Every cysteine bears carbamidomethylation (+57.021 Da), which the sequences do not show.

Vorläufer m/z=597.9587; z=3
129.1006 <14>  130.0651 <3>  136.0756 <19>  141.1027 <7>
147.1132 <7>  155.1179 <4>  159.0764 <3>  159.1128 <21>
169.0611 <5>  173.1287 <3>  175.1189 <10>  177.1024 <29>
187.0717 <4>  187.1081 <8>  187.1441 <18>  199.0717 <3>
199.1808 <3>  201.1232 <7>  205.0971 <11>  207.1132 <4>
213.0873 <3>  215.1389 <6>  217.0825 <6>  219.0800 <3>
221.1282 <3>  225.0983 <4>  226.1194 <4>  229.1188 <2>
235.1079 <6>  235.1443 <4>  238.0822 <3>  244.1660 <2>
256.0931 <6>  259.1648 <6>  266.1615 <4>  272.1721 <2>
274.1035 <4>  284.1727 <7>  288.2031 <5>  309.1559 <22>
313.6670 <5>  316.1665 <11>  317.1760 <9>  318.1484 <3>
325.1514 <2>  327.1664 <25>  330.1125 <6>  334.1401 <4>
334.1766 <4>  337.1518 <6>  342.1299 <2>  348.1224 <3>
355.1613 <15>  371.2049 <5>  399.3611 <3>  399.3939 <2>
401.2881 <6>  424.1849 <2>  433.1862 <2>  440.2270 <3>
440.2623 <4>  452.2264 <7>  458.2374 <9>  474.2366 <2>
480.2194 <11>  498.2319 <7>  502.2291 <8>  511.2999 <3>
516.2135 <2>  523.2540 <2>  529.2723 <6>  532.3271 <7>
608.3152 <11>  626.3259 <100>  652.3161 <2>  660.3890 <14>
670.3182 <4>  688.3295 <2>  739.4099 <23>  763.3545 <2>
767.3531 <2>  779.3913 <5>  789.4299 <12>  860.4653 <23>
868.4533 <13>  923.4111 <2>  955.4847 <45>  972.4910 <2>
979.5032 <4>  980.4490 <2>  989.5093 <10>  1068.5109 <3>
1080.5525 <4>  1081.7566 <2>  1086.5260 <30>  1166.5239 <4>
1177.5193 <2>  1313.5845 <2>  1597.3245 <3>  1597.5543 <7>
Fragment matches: 147.1132 (y1), 284.1727 (y2), 371.2049 (y3), 458.2374 (y4), 529.2723 (y5), 626.3259 (y6), 313.6670 (y6^2+), 739.4099 (y7), 868.4533 (y8), 955.4847 (y9), 1086.5260 (y10), 187.0717 (b2), 274.1035 (b3), 129.1006 (y1-H2O), 266.1615 (y2-H2O), 177.1024 (y3-H2O^2+), 440.2270 (y4-H2O), 608.3152 (y6-H2O), 1068.5109 (y10-H2O), 169.0611 (b2-H2O), 256.0931 (b3-H2O), 355.1613 (b4-H2O), 502.2291 (b5-H2O), 688.3295 (b7-H2O), 159.0764 (a2), 159.1128 (SV-CO internal), 187.1081 (SV internal), 199.0717 (SE-H2O internal), 207.1132 (FS-CO internal), 217.0825 (SE internal), 219.0800 (MS internal), 225.0983 (SH internal), 235.1079 (FS internal), 316.1665 (SVF-H2O internal), 318.1484 (SVM internal), 330.1125 (MSE-H2O internal), 334.1766 (SVF internal), 348.1224 (MSE internal), 480.2194 (PASSH internal)
Best candidate: EGSVFSVMSELPASSHK (99%)
PTMs: none; Chemical formula: C77H122N20O27S; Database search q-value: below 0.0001

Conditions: Material from Schistosoma mansoni was analysed. Experimental condition: material: esophageal fragment; time: adult, 45 days after mouse infection. Enzymatic digestion was performed using trypsin.